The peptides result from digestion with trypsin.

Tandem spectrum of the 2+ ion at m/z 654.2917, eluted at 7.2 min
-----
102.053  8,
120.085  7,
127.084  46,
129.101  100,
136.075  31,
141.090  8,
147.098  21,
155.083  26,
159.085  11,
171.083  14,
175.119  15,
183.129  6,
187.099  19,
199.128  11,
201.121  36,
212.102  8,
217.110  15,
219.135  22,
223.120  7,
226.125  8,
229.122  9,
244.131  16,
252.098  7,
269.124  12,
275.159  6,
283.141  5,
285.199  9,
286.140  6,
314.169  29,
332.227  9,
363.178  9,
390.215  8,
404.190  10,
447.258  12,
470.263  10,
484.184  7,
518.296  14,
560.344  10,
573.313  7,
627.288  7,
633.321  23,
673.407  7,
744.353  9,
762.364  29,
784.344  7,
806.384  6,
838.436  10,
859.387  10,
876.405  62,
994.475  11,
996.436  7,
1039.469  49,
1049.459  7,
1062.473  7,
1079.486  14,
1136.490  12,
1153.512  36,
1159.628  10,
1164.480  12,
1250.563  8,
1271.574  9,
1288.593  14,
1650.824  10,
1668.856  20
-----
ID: GPNYNEDETIR (probable)
Formula: C54H82N16O22
Theoretical neutral mass: 1306.5790 Da
Precursor mass error: -7.7 ppm
Matched intensity: 34%
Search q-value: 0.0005
Neutral mass: 1306.569 Da
Residues the ladder does not order: E8-I10
Annotation:
y1 175.12
y4 518.30
y5 633.32
y6 762.36
y7 876.41
y8 1039.47
y9 1153.51
y10 1250.56
b2 155.08
b3 269.12
y6-H2O 744.35
y7-NH3 859.39
y9-NH3 1136.49
b3-NH3 252.10
imm(Y) 136.08